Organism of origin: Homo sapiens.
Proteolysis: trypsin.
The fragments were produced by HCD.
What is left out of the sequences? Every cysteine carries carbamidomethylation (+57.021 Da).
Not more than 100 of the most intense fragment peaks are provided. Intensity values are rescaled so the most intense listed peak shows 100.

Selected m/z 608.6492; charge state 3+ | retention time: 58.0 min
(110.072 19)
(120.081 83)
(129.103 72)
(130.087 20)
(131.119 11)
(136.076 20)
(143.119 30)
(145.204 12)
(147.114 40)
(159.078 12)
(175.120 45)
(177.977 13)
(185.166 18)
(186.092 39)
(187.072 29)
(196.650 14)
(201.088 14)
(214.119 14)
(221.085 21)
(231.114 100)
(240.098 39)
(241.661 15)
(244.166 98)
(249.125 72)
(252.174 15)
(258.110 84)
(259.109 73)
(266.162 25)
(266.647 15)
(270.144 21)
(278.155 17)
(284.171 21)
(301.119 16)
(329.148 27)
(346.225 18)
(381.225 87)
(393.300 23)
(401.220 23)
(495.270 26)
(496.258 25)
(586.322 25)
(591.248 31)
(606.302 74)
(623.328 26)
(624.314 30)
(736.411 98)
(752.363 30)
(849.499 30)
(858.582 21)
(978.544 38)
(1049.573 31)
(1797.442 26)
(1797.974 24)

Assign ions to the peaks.
y1 at 147.114, y2 at 284.171, y3 at 381.225, y4 at 495.270, y5 at 623.328, y6 at 736.411, y7 at 849.499, y8 at 978.544, y9 at 1049.573, y1-H2O at 129.103, y1-NH3 at 130.087, y2-H2O at 266.162, y5-NH3 at 606.302, b2-H2O at 259.109, a2 at 249.125, internal AAA at 214.119, internal ADA at 258.110, internal ADAA at 329.148, Imm-H at 110.072, Imm-F at 120.081

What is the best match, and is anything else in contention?
EFGLADAAAELLQNPHK [99%]

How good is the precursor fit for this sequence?
The theoretical m/z is 608.6477, which gives an error of +2.4 ppm.

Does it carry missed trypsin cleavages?
No.